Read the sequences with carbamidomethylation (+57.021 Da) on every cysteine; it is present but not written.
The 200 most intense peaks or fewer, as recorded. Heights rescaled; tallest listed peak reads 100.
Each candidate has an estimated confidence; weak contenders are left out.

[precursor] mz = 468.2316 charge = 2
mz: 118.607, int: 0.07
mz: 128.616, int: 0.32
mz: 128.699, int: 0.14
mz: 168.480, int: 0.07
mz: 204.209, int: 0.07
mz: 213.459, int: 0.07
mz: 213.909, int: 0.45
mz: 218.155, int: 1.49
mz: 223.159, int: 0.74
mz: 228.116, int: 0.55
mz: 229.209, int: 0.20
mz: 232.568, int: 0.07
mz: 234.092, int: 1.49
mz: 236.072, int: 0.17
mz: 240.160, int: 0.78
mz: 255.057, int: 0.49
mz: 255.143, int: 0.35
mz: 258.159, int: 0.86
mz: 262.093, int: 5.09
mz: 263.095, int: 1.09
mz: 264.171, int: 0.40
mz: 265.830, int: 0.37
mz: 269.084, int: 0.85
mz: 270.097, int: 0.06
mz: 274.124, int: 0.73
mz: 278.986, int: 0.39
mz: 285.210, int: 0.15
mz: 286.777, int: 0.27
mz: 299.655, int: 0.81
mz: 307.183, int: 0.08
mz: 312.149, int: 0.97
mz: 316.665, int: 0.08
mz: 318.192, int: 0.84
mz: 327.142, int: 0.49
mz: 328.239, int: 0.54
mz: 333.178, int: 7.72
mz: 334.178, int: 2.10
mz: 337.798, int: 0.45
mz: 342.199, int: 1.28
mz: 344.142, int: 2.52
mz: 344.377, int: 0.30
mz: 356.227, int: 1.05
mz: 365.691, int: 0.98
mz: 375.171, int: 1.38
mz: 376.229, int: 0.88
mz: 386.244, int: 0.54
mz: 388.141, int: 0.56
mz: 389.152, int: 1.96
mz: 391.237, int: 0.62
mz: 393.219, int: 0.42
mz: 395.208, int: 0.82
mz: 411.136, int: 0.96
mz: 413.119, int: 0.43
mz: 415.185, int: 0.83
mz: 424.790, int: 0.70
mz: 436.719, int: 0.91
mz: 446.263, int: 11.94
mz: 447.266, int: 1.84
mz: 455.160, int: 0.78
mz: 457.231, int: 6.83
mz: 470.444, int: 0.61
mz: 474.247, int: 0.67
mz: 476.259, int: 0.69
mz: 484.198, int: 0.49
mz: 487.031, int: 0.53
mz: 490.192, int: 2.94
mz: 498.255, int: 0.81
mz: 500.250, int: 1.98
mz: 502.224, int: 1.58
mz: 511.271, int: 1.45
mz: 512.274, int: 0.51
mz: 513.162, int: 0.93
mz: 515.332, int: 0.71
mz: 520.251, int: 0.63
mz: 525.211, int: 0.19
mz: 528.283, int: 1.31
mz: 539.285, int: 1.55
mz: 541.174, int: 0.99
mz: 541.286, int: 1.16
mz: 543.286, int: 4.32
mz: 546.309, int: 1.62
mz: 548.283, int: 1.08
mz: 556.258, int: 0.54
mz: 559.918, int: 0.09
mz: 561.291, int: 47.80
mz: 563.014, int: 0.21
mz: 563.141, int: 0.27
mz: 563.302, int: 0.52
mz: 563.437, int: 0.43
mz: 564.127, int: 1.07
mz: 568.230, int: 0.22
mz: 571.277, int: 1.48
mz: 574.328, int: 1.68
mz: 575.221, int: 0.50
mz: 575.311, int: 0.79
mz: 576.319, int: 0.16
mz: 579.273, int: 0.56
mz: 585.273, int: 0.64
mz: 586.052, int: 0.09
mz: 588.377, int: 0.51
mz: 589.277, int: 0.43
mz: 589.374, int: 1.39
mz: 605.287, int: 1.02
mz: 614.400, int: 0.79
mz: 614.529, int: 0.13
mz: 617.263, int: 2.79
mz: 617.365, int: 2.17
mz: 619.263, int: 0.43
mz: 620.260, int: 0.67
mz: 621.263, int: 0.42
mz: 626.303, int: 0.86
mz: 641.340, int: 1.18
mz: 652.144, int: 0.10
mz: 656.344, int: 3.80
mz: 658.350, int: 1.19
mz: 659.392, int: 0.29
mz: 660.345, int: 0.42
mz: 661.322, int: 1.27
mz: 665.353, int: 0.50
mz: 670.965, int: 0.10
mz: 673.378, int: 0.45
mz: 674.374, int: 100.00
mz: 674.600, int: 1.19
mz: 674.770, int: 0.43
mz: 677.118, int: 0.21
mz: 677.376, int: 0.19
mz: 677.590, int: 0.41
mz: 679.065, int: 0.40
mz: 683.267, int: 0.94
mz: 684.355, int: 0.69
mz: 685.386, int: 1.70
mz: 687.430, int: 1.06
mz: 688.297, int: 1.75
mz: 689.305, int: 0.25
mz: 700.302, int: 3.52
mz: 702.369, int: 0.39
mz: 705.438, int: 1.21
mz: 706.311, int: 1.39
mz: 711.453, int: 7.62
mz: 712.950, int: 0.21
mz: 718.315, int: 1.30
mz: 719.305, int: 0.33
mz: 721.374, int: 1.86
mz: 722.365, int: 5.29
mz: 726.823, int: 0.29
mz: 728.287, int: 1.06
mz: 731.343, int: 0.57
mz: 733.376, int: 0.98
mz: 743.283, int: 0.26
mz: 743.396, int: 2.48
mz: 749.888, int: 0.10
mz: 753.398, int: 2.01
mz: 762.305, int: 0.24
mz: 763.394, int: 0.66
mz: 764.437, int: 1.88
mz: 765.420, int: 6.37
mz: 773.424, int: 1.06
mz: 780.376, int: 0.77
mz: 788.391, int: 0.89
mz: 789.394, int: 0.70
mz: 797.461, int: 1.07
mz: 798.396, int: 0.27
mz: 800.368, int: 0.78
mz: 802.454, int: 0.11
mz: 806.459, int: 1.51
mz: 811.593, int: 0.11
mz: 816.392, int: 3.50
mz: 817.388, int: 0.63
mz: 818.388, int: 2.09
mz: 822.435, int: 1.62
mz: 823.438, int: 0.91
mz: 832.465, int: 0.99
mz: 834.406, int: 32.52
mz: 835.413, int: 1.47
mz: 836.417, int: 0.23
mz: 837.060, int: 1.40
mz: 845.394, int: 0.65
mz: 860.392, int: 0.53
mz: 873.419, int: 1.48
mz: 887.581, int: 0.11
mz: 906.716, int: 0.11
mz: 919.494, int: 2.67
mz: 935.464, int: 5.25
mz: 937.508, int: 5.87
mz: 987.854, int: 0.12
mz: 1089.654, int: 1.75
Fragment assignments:
ion	m/z
y6	674.374
y5	561.291
y7	834.406
y4	446.263
y3	333.178
internal IDLD	457.231
b6-H2O	700.302
y7-H2O	816.392
y3 isotope	334.178
internal CID	389.152
y4 isotope	447.266
a2	234.092
y7 isotope	835.413
b3	375.171
b6	718.315
internal DLDA	415.185
internal CI	274.124
b5-H2O	585.273
y7-H2O isotope	817.388
y7 2nd isotope	836.417
Best hit: TCIDLDAK
Confidence: 0.99
Chemical formula: C38H66N10O15S
Calculated mass: 934.4430 Da
Cleavages seen: 6 of 7
Measured neutral mass: 934.449 Da

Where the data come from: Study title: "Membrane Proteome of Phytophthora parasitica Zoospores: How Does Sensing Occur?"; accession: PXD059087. Sample origin: Phytophthora nicotianae. Flagella and cell bodies separated, membrane proteins enriched (Mem-PER kit), SDS-PAGE gel bands trypsin-digested, C18 desalted; nanoElute C18 Aurora column, timsTOF Pro, positive DDA-PASEF, PEAKS label-free quantification. Conditions of this sample: material: zoospore flagella membrane fraction; time: zoospore stage; medium: V8 liquid medium, then 2% water agar for 7 days, zoospores released in water; extract: membrane-enriched (Mem-PER), SDS-PAGE gel band in-gel tryptic digest. Digestion was done with trypsin. The peptides were measured on timsTOF Pro.